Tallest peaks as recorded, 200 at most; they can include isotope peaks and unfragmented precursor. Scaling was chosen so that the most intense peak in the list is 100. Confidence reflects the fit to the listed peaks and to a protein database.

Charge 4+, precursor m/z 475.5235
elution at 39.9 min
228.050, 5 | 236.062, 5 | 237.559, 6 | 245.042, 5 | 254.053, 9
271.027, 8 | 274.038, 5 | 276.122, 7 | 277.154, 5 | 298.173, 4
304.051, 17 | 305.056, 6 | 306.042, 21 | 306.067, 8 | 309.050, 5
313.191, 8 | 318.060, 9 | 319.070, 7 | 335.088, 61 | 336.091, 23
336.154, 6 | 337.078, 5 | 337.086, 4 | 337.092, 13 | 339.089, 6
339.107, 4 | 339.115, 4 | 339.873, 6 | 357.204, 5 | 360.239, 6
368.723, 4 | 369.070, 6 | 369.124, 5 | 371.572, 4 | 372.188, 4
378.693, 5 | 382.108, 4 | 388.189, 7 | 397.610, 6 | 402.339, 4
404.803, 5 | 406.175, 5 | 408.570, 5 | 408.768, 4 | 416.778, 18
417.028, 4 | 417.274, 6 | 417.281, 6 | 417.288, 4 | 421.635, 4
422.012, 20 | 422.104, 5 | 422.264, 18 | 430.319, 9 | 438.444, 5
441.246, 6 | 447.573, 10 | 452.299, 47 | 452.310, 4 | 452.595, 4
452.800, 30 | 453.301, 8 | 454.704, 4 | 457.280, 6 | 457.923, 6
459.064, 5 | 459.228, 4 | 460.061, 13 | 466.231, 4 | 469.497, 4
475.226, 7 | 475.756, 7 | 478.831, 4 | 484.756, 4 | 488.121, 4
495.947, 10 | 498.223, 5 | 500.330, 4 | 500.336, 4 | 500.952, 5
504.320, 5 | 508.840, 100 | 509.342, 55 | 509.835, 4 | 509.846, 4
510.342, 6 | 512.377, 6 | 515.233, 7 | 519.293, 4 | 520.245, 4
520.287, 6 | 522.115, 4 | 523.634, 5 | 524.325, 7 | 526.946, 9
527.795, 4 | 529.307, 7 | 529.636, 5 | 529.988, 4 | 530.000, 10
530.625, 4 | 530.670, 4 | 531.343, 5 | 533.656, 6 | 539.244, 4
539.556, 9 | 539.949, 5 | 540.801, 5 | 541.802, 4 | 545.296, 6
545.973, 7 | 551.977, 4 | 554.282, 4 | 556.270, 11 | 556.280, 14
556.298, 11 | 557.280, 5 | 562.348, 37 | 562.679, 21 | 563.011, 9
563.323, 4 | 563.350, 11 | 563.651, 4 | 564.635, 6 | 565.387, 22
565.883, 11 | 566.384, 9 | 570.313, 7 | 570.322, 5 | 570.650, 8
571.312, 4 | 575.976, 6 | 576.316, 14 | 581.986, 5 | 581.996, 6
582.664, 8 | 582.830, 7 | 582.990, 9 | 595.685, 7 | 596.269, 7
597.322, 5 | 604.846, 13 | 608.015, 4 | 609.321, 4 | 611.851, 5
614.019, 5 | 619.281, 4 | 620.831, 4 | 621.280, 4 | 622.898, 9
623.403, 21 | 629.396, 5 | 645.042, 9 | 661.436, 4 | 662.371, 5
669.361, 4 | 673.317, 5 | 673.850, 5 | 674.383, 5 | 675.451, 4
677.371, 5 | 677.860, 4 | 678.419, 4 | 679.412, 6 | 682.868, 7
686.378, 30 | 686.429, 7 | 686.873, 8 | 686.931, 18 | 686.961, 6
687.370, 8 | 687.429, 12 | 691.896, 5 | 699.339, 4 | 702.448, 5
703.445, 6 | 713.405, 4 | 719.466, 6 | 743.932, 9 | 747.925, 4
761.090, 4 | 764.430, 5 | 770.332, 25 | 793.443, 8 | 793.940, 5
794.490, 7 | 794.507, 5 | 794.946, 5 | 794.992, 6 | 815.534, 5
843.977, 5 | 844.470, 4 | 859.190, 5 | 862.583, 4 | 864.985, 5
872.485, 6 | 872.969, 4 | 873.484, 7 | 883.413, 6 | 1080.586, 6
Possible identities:
  [Acetyl]-GDPSKQDILAIFKRLR [almost certain, 99%]
Modifications: acetylation on the N-terminus
Chemical formula: C85H143N25O24
Theoretical neutral mass: 1898.0738 Da
Precursor error: -4.7 ppm
Cleavages seen: 9 of 15
Measured neutral mass: 1898.065 Da
Order not shown by the fragments: G1-D2, S4-K5, F12-R16
Assigned peaks: y5+ at 719.466, y5++ at 360.239, y6++ at 416.778, y7++ at 452.299, y8++ at 508.840, y9++ at 565.387, y10++ at 622.898, y11++ at 686.931, y13++ at 794.490, y13+++ at 530.000, y14+++ at 562.348, y14++++ at 422.012, b7+ at 770.332, b8+ at 883.413, y5-NH3+ at 702.448, y6-NH3+ at 815.534, y8-NH3++ at 500.330, y11-NH3++ at 678.419, internal-KQD at 372.188, internal-PSKQ at 441.246, internal-PSKQDI at 669.361, y6++ 13C at 417.281, y14++++ 13C at 422.264, y7++ 13C at 452.800, y7++ 13C2 at 453.301, y8++ 13C at 509.342, y8++ 13C2 at 509.846, y14+++ 13C at 562.679, y14+++ 13C2 at 563.011, y14+++ 13C3 at 563.350, y9++ 13C at 565.883, y9++ 13C2 at 566.384, y11++ 13C at 687.429, y13++ 13C at 794.992

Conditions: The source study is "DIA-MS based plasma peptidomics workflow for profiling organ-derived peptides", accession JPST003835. This sample is of Mus musculus origin. Sample conditions: material: hippocampus; extract: endogenous peptide extract. Enzyme: none (no digestion step). What were the spectra measured on? timsTOF HT.